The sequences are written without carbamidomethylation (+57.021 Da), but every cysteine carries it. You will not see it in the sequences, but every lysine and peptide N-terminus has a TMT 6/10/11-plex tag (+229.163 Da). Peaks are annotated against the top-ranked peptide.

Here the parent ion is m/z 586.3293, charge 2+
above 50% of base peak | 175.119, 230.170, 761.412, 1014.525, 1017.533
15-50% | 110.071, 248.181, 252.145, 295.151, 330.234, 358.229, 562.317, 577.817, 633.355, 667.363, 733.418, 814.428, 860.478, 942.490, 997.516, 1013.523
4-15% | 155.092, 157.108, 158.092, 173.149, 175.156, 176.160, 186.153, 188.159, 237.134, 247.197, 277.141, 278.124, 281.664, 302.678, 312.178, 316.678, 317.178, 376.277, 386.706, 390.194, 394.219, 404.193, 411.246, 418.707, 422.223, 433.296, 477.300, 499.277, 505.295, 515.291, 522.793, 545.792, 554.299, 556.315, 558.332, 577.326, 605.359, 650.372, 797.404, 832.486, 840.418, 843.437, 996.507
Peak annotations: [(175.119, "y1"), (312.178, "y2"), (411.246, "y3"), (667.363, "y6"), (814.428, "y7"), (358.229, "b1"), (505.295, "b2"), (562.317, "b3"), (633.355, "b4"), (761.412, "b5"), (860.478, "b6"), (499.277, "b7 2+"), (157.108, "y1-H2O"), (158.092, "y1-NH3"), (295.151, "y2-NH3"), (394.219, "y3-NH3"), (797.404, "y7-NH3"), (330.234, "a1"), (477.300, "a2"), (605.359, "a4"), (733.418, "a5"), (832.486, "a6"), (577.326, "p-H2O 2+"), (577.817, "p-NH3 2+"), (237.134, "int. VH"), (404.193, "int. FGAQ"), (110.071, "imm H"), (230.170, "cleaved tag")]
Candidate peptides:
1. QFGAQVHR - 99%
Elemental formula: C49[13C]4H83N16[15N]O13 | Theoretical neutral mass: 1170.6461 Da | Mass error: -1.7 ppm | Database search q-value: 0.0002 | Neutral mass: 1170.644 Da

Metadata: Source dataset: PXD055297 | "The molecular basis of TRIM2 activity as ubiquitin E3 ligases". Organisms in this study: Homo sapiens and Mus musculus. Sample conditions: method: TMT isobaric labelling, high pH reversed-phase fractionation, nanoLC-MS/MS DDA; fraction: fraction 10. Digestion was done with trypsin. Fragmentation by HCD.